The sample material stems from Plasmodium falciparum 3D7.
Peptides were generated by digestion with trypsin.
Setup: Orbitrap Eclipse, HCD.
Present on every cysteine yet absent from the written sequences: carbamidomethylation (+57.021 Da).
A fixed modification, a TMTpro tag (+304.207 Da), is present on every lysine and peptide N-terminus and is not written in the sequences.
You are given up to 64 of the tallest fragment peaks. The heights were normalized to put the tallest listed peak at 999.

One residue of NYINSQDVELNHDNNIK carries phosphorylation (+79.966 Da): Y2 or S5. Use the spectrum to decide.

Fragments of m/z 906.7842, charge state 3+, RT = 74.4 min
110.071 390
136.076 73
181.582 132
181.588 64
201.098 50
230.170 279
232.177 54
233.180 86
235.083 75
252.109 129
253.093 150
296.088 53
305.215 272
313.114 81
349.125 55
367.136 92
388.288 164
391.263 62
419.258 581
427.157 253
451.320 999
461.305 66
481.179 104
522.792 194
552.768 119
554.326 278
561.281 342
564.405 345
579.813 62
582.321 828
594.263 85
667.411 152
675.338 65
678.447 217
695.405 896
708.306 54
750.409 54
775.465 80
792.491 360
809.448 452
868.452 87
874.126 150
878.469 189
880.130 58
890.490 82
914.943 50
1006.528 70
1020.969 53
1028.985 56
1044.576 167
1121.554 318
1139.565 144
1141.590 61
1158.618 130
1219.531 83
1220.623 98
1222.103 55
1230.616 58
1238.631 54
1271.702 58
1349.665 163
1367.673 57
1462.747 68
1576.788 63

NYINS(+79.97)QDVELNHDNNIK, with S5 as the site. Placement on S5 fits b2 at 582.321, b3 at 695.405 and b4 at 809.448; placement on Y2 does not.

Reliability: 99%
Peaks accounted for: 451.32 = y1; 564.41 = y2; 678.45 = y3; 792.49 = y4; 1044.58 = y6; 522.79 = y6^2; 1158.62 = y7; 579.81 = y7^2; 1271.70 = y8; 750.41 = y10^2; 419.26 = b1; 582.32 = b2; 695.41 = b3; 809.45 = b4; 1219.53 = b7; 775.47 = y4-NH3; 890.49 = y5-NH3; 1141.59 = y7-NH3; 878.47 = b5-H3PO4; 1006.53 = b6-H3PO4; 1121.55 = b7-H3PO4; 1220.62 = b8-H3PO4; 1349.67 = b9-H3PO4; 1462.75 = b10-H3PO4; 1576.79 = b11-H3PO4; 914.94 = b13-H3PO4^2; 1028.99 = b15-H3PO4^2; 391.26 = a1; 554.33 = a2; 667.41 = a3; 874.13 = p-H3PO4^3; 252.11 = internal NH; 253.09 = internal HD; 367.14 = internal NHD; 481.18 = internal NHDN; 110.07 = H immonium; 136.08 = Y immonium; 305.22 = cleaved tag